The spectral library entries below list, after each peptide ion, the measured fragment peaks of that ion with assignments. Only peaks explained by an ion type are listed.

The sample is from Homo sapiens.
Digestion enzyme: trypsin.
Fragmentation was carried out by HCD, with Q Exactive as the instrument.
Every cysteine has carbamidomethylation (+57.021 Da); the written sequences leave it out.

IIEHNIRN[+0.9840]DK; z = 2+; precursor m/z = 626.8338
(110.07 m/z, 93) (imm H); (112.09 m/z, 6) (imm R-NH3); (129.10 m/z, 43) (y(1)-H2O); (130.09 m/z, 30) (y(1)-NH3); (147.11 m/z, 38) (y(1)); (199.18 m/z, 100) (a(2)); (200.14 m/z, 11) (internal NI-CO); (227.17 m/z, 28) (b(2))
(228.13 m/z, 9) (internal NI); (249.10 m/z, 19) (internal EH-H2O); (252.11 m/z, 16) (internal HN); (262.14 m/z, 56) (y(2)); (267.11 m/z, 25) (internal EH); (363.14 m/z, 13) (internal EHN-H2O); (377.17 m/z, 12) (y(3)); (381.15 m/z, 14) (internal EHN)
(449.23 m/z, 31) (y(7)²⁺); (496.27 m/z, 9) (b(8)²⁺); (504.75 m/z, 16) (y(8)-H2O²⁺); (513.75 m/z, 27) (y(8)²⁺); (533.27 m/z, 7) (y(4)); (553.78 m/z, 16) (b(9)²⁺); (570.29 m/z, 22) (y(9)²⁺); (607.32 m/z, 6) (b(5))
(617.83 m/z, 23) (p-H2O²⁺); (618.33 m/z, 25) (p-H2O²⁺ isotope); (646.35 m/z, 9) (y(5)); (743.37 m/z, 8) (y(6)-NH3); (760.39 m/z, 35) (y(6)); (876.50 m/z, 7) (b(7)); (897.45 m/z, 32) (y(7)); (991.53 m/z, 24) (b(8))
(1008.49 m/z, 9) (y(8)-H2O); (1009.47 m/z, 11) (y(8)-NH3); (1026.49 m/z, 52) (y(8)); (1139.58 m/z, 7) (y(9))
Estimated confidence: very strong